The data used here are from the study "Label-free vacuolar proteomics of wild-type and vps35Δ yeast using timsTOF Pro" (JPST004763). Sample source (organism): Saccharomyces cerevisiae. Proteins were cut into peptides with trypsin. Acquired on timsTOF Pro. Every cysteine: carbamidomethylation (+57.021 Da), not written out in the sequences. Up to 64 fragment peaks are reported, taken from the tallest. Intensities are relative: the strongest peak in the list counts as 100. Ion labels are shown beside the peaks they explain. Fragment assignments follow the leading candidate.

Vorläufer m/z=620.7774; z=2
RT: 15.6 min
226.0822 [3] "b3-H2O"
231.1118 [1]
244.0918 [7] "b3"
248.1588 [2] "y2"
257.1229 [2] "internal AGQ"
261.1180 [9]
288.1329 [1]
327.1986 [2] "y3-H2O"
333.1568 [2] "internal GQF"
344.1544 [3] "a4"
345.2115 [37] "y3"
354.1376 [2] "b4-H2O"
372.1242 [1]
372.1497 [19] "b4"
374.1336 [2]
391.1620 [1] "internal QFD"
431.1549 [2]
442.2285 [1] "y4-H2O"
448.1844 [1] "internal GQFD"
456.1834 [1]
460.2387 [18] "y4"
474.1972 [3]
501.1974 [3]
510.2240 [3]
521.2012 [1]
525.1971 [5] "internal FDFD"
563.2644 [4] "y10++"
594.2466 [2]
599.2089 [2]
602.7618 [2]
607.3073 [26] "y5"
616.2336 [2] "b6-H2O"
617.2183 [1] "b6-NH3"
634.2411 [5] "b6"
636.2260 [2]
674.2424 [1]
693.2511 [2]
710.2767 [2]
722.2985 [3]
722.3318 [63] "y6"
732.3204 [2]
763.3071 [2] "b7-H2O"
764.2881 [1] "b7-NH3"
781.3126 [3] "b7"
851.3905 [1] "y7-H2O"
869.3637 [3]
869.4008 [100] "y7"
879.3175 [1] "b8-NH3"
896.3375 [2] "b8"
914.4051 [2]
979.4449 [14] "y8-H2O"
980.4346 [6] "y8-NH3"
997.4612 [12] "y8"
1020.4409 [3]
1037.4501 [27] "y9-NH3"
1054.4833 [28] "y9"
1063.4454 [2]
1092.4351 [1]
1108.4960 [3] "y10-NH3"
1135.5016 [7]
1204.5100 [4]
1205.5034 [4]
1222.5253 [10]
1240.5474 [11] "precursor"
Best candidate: DAGQFDFDPTK (almost certain, 99%)
Modifications: none | Chemical formula: C55H77N13O20 | Precursor mass error: -0.4 ppm | Protein match: Ribonuclease T2-like (RNY1, Q02933) | Residues: 375-385 | Species: Saccharomyces cerevisiae | Measured neutral mass: 1239.540 Da